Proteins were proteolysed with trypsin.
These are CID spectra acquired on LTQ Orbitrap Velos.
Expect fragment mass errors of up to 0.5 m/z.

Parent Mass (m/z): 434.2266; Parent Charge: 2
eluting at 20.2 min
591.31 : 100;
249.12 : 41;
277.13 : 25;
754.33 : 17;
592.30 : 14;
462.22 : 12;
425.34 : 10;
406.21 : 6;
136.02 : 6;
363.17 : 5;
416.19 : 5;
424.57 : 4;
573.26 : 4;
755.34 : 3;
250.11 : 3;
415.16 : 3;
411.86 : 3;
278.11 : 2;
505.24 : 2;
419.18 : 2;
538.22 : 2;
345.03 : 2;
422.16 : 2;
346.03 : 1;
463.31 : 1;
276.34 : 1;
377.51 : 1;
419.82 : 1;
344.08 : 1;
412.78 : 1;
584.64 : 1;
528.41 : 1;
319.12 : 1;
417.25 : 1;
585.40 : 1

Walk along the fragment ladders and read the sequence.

For precursor m/z 434.2266 and charge 2+: neutral mass 866.439 Da.

y ions read from the C-terminal end; the starting point is water plus a proton (19.018):
y ion 363.17: +344.15 = residues left unassigned
y ion 462.22: +99.05 = V
y ion 591.31: +129.09 = E
y ion 754.33: +163.02 = Y
What is left from the last y ion to MH+: 113.12 = L/I

b series from the N-terminal end, starting value H+ (1.007):
b2 277.13: +276.12 = a gap that fits E + F, or E + M(+15.99), or L/I + Y (order open)
b3 406.21: +129.08 = E
b4 505.24: +99.03 = V
b5 592.30: +87.06 = S
MH+ less water exceeds the last b ion by 257.14, corresponding to a gap that fits A + W, or E + K/Q, or R + T (order open)

These singly charged ions give only part of the sequence: LYEVS[gap 257.14]. L stands for leucine or isoleucine, which have the same mass.

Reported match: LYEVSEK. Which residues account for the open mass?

EK weighs 257.138, for the gap of 257.14.
Its calculated mass is 866.439 Da, and the precursor gives 866.439.

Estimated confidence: 99%
Assigned peaks: immonium Y at 136.02, a2 at 249.12, b2 at 277.13, y3 at 363.17, b3 at 406.21, parent-H2O++ at 425.34, y4 at 462.22, y4 isotope at 463.31, b4 at 505.24, y5-H2O at 573.26, y5 at 591.31, b5 at 592.30, y6 at 754.33, y6 isotope at 755.34